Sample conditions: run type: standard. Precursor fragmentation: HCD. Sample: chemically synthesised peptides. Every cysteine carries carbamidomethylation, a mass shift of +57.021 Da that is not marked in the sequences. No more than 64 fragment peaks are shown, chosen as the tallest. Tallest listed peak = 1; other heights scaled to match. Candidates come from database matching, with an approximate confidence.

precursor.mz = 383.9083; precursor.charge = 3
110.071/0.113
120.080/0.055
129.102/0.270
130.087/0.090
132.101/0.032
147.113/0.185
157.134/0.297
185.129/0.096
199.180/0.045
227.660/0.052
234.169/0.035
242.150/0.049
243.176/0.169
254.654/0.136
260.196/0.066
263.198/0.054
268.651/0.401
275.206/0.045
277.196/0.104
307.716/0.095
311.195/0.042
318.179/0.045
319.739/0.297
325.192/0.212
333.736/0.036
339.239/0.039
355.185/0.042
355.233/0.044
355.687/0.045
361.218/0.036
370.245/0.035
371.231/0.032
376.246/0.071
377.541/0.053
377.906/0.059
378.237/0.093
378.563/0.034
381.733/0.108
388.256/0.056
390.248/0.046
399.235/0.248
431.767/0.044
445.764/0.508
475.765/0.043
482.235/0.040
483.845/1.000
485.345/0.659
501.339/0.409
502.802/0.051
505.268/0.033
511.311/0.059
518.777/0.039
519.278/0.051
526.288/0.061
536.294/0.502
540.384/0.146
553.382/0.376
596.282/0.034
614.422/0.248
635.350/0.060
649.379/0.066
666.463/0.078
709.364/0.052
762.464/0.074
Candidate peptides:
1. RLEHLLQLK 99%
Modified residues: none
Molecular formula: C52H92N16O13
Monoisotopic mass: 1148.7030 Da
Backbone bonds with an ion: 6 of 8
Measured neutral mass: 1148.703 Da
Order not shown by the fragments: R1-E3
Ion assignments: 445.764: b7++, 536.294: b4, 501.339: y4, 268.651: b4++, 129.102: y1-H2O, 399.235: b3, 614.422: y5, 325.192: b5++, 147.113: y1, 110.071: H immonium, 381.733: b6++, 307.716: y5++, 378.237: precursor-NH3+++, 130.087: y1-NH3, 762.464: b6, 376.246: y6++, 649.379: b5, 260.196: y2, 377.906: precursor-H2O+++, 388.256: y3, 242.150: int. LQ, 355.233: int. LLQ, 370.245: y3-H2O, 371.231: y3-NH3